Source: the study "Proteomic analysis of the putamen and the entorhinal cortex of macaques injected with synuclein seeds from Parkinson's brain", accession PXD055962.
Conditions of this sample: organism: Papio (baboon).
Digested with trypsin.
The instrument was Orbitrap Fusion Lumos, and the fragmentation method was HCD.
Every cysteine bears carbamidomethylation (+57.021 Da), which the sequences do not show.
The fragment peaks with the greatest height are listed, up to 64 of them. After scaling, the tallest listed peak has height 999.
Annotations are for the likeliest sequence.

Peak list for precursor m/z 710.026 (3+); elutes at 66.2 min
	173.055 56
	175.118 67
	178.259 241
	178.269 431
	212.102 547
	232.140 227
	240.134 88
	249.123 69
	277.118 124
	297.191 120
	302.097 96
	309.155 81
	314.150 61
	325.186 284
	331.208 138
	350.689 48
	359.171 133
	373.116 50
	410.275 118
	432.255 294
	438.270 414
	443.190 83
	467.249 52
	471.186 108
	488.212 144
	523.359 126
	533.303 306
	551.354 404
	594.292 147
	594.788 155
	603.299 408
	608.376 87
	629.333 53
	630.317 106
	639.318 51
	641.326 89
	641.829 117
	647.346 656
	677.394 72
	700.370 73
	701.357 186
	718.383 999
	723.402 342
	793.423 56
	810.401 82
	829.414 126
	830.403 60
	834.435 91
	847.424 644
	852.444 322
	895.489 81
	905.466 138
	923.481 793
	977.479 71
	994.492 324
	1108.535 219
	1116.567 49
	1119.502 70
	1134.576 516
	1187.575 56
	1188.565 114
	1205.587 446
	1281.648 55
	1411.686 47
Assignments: [(175.118, "y1 +R"), (232.140, "y2 +G"), (331.208, "y3 +V"), (432.255, "y4 +T"), (533.303, "y5 +T"), (647.346, "y6 +N"), (718.383, "y7 +A"), (847.424, "y8 +E"), (994.492, "y9 +F"), (1108.535, "y10 +N"), (1205.587, "y11 +P"), (603.299, "y11^2+"), (212.102, "b3 +PGG"), (325.186, "b4 +L"), (438.270, "b5 +L"), (551.354, "b6 +L"), (608.376, "b7 +G"), (723.402, "b8 +D"), (852.444, "b9 +E"), (923.481, "b10 +A"), (1134.576, "b12 +PN"), (1281.648, "b13 +F"), (629.333, "y6-H2O"), (630.317, "y6-NH3"), (700.370, "y7-H2O"), (701.357, "y7-NH3"), (350.689, "y7-H2O^2+"), (829.414, "y8-H2O"), (830.403, "y8-NH3"), (1187.575, "y11-H2O"), (1188.565, "y11-NH3"), (594.292, "y11-H2O^2+"), (594.788, "y11-NH3^2+"), (834.435, "b9-H2O"), (905.466, "b10-H2O"), (1116.567, "b12-H2O"), (297.191, "a4"), (410.275, "a5"), (523.359, "a6"), (895.489, "a10"), (173.055, "internal-GD"), (249.123, "internal-FE-CO"), (277.118, "internal-FE"), (302.097, "internal-GDE"), (359.171, "internal-PNF"), (488.212, "internal-PNFE")]
Putative peptide: PGGLLLGDEAPNFEANTTVGR
ID confidence: 99%
Mods: none | Chemical formula: C92H146N26O32 | Calculated monoisotopic mass: 2127.0596 Da | Intensity explained: 86% | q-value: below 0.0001 | Precursor neutral mass: 2127.056 Da | Residues whose order the peaks leave open: P1-G3